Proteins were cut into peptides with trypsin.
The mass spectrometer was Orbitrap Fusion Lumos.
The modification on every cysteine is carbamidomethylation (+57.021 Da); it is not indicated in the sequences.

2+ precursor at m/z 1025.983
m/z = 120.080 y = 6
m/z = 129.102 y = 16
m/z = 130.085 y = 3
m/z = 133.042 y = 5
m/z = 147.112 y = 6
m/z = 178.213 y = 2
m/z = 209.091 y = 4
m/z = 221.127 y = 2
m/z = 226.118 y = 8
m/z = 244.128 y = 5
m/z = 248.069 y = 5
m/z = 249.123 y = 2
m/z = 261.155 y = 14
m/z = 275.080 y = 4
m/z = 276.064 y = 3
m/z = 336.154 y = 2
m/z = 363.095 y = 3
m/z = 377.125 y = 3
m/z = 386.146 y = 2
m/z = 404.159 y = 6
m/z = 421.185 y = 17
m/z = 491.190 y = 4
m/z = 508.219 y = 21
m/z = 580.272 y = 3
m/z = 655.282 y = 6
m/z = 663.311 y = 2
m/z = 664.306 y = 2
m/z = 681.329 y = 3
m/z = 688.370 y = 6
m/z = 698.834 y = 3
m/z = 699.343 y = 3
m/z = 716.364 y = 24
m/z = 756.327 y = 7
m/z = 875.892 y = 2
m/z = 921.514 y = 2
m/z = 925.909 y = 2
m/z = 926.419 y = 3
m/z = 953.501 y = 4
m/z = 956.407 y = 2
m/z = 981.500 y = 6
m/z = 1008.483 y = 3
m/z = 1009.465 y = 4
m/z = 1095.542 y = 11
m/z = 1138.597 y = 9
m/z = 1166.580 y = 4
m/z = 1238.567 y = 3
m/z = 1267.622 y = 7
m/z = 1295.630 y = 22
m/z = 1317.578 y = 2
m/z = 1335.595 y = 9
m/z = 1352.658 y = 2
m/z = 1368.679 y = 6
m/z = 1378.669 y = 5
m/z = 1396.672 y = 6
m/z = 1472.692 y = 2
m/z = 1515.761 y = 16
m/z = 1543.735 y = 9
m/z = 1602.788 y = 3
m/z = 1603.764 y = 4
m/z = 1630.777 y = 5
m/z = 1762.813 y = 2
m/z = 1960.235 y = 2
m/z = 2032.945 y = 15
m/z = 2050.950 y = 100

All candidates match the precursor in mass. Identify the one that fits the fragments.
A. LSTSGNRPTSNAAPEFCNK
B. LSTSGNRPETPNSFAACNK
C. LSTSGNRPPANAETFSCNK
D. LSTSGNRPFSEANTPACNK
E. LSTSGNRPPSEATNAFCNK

C, namely LSTSGNRPPANAETFSCNK. Tally of matched b and y ions: 8 for A, 8 for B, 18 for C, 9 for D and 8 for E.

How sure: 0.99
Identified fragments:
ion	m/z
imm(F)	120.080
y1-H2O	129.102
y1-NH3	130.085
imm(C(cam))	133.042
y1	147.112
internal-TF-CO	221.127
y2-NH3	244.128
internal-SC	248.069
internal-TF	249.123
y2	261.155
internal-CN	275.080
internal-TFS	336.154
y3-NH3	404.159
y3	421.185
y4-NH3	491.190
y4	508.219
internal-PPANAE	580.272
y5	655.282
a7	688.370
b14 2+	698.834
b7-NH3	699.343
b7	716.364
y6	756.327
y17 2+	925.909
y17 2+ iso1	926.419
y8	956.407
b10	981.500
b11	1095.542
b12	1166.580
a13	1267.622
b13	1295.630
y12-H2O	1317.578
y12	1335.595
a14	1368.679
b14-H2O	1378.669
b14	1396.672
b15	1543.735
b16	1630.777
parent	2050.950